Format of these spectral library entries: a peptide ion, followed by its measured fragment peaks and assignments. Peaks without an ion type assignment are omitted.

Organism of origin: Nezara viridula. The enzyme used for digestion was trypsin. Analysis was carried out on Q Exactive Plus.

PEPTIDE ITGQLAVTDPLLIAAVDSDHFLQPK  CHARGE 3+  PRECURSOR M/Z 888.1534
186.087 / 25 <int GQ>
187.144 / 25 <a2>
211.144 / 12 <int PL>
215.138 / 45 <b2>
226.154 / 9 <y2-H2O>
242.149 / 9 <int QL>
244.165 / 63 <y2>
254.149 / 11 <b3-H2O>
287.134 / 49 <int TGQ>
299.170 / 15 <int GQL>
324.228 / 19 <int PLL>
326.169 / 9 <int DPL>
354.212 / 8 <y3-H2O>
355.195 / 14 <y3-NH3>
370.208 / 10 <int GQLA>
372.223 / 20 <y3>
382.208 / 10 <b4-H2O>
400.218 / 63 <b4>
427.216 / 9 <int TDPL>
437.310 / 8 <int PLLI>
439.253 / 9 <int DPLL>
468.279 / 10 <y4-NH3>
485.307 / 19 <y4>
513.302 / 19 <b5>
584.339 / 15 <b6>
632.378 / 9 <y5>
683.406 / 8 <b7>
769.433 / 16 <y6>
882.486 / 44 <y16 2+>
940.000 / 14 <y17 2+>
971.493 / 21 <y8>
990.524 / 35 <y18 2+>
1040.059 / 26 <y19 2+>
1075.575 / 28 <y20 2+>
1086.517 / 43 <y9>
1109.615 / 10 <b11>
1132.115 / 13 <y21 2+>
1185.586 / 41 <y10>
1256.624 / 57 <y11>
1327.660 / 100 <y12>
1440.745 / 61 <y13>
1553.829 / 17 <y14>
1763.962 / 15 <y16>
Conf.: very high, 99%

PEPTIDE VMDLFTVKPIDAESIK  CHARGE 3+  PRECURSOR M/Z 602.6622
129.102 / 49 <y1-H2O>
130.086 / 6 <y1-NH3>
147.112 / 21 <y1>
173.128 / 3 <int TV-CO>
201.123 / 16 <int TV>
203.121 / 99 <a2>
221.128 / 3 <int FT-CO>
228.171 / 9 <int VK>
229.117 / 16 <int DL>
231.115 / 27 <b2>
247.074 / 10 <int MD>
249.123 / 3 <int FT>
260.195 / 7 <y2>
346.142 / 28 <b3>
347.229 / 12 <y3>
360.159 / 13 <int MDL>
376.186 / 10 <int DLF>
431.231 / 4 <a4>
436.738 / 8 <y8 2+>
459.224 / 23 <b4>
476.274 / 3 <y4>
477.234 / 10 <int DLFT>
500.787 / 15 <y9 2+>
526.251 / 2 <int PIDAE>
547.309 / 22 <y5>
600.843 / 13 <y11 2+>
613.282 / 3 <int PIDAES>
662.334 / 10 <y6>
665.373 / 3 <y12-H2O 2+>
674.379 / 23 <y12 2+>
689.331 / 2 <b6-H2O>
730.918 / 20 <y13 2+>
775.424 / 3 <y7>
779.423 / 3 <y14-H2O 2+>
779.925 / 6 <y14-NH3 2+>
788.434 / 71 <y14 2+>
844.950 / 2 <y15-H2O 2+>
853.952 / 41 <y15 2+>
854.454 / 51 <y8-H2O>
872.471 / 100 <y8>
1000.564 / 35 <y9>
1099.635 / 13 <y10>
1200.674 / 13 <y11>
Conf.: very high, 99%

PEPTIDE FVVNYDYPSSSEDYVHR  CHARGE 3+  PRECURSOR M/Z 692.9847
175.119 / 22 <y1>
214.119 / 10 <int VN>
219.149 / 100 <a2>
247.143 / 59 <b2>
250.118 / 7 <int NY-CO>
278.114 / 19 <int NY>
279.097 / 7 <int YD>
312.179 / 12 <y2>
377.183 / 9 <int VNY>
393.141 / 24 <int NYD>
492.207 / 9 <int VNYD>
574.308 / 10 <y4>
588.767 / 65 <y10 2+>
670.302 / 21 <y11 2+>
689.335 / 12 <y5>
992.450 / 12 <y8>
1079.478 / 24 <y9>
1176.527 / 97 <y10>
Conf.: very high, 99%